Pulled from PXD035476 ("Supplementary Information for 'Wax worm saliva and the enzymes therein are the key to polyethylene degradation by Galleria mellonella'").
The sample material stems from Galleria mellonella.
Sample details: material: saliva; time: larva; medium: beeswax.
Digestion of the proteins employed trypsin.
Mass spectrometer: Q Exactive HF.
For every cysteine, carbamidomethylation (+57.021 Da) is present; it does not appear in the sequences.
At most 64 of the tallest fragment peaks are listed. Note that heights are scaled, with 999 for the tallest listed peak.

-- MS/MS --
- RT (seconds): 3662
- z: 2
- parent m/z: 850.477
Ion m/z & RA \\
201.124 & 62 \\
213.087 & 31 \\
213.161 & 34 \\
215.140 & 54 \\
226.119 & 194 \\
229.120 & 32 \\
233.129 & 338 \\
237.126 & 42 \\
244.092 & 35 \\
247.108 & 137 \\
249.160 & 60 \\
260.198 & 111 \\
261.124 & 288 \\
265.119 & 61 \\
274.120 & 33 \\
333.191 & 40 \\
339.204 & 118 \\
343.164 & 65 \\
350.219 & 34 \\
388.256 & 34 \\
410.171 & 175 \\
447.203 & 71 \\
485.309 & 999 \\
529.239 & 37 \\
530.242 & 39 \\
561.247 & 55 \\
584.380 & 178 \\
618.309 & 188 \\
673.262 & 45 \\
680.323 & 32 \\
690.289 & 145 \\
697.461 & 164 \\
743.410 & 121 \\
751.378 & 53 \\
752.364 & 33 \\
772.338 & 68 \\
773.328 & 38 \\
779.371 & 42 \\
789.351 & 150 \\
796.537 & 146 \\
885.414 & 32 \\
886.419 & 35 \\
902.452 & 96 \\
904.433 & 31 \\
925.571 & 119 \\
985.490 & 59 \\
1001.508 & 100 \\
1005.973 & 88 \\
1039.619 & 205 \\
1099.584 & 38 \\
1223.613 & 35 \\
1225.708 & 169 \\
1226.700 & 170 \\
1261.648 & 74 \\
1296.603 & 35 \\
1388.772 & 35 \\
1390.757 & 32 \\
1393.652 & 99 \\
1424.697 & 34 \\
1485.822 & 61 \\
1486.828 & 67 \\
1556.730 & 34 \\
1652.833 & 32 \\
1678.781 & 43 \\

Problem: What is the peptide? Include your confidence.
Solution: TLPYWNEVIVPQIK (very strong)

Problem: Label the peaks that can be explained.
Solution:
| m/z | ion |
|---|---|
| 485.309 | y4+ |
| 1039.619 | y9+ |
| 584.380 | y5+ |
| 1226.700 | y10+ isotope |
| 1225.708 | y10+ |
| 697.461 | y6+ |
| 796.537 | y7+ |
| 690.289 | internal PYWNE |
| 743.410 | y12++ |
| 925.571 | y8+ |
| 339.204 | internal PQI |
| 260.198 | y2+ |
| 447.203 | internal PYW |
| 1486.828 | y12+ isotope |
| 343.164 | internal NEV |
| 1485.822 | y12+ |
| 985.490 | b8-H2O+ |
| 561.247 | internal PYWN |
| 215.140 | b2+ |
| 529.239 | internal WNEV |
| 886.419 | b7-H2O+ |
| 1388.772 | y11+ |
| 388.256 | y3+ |
| 904.433 | b7+ |

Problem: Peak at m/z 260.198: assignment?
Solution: The peak at m/z 260.198 is assigned to y2+, which represents the last 2 residues (IK), charge 1+.

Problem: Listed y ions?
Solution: y2, y3, y4, y5, y6, y7, y8, y9, y10, y11 and y12.

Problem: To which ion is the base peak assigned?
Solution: Ion: y4+. m/z: 485.309. Corresponds to the last 4 residues (PQIK), charge 1+.

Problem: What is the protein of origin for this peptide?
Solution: Phosphoglycerate mutase (LOC113515125, A0A6J1WKC4), residues 165 to 178.